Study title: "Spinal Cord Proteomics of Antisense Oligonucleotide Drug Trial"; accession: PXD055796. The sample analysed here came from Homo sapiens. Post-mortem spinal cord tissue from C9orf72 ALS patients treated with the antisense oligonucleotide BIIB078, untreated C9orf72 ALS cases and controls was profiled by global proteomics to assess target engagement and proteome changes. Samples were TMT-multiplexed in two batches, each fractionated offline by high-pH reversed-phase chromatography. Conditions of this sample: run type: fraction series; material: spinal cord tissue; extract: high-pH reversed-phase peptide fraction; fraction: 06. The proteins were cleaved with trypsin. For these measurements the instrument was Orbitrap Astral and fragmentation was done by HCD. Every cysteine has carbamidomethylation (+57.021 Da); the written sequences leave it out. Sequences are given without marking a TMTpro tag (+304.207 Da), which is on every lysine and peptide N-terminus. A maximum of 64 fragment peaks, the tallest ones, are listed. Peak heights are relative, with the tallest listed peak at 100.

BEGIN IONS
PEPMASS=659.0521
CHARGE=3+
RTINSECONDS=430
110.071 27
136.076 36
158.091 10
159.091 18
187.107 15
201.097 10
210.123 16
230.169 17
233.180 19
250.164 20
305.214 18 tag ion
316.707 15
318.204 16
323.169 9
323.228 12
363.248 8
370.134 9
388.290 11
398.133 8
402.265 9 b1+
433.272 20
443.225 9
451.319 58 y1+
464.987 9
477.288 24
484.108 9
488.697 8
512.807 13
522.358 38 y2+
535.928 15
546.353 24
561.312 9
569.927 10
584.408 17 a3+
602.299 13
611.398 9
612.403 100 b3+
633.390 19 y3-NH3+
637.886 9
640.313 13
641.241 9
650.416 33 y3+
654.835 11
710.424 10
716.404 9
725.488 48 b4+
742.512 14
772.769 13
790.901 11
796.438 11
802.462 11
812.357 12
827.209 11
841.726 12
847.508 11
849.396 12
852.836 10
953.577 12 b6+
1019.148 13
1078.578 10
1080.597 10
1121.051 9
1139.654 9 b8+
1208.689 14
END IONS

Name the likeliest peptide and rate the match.
PPLLNNADSVQAK (0.99)

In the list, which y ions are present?
y1, y2 and y3.

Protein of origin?
Poly [ADP-ribose] polymerase 1 (PARP1, P09874), residues 749 to 761.

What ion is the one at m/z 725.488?
The ion at m/z 725.488 is b4+, corresponding to the first 4 residues (PPLL), charge 1+.

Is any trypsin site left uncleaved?
No missed cleavages.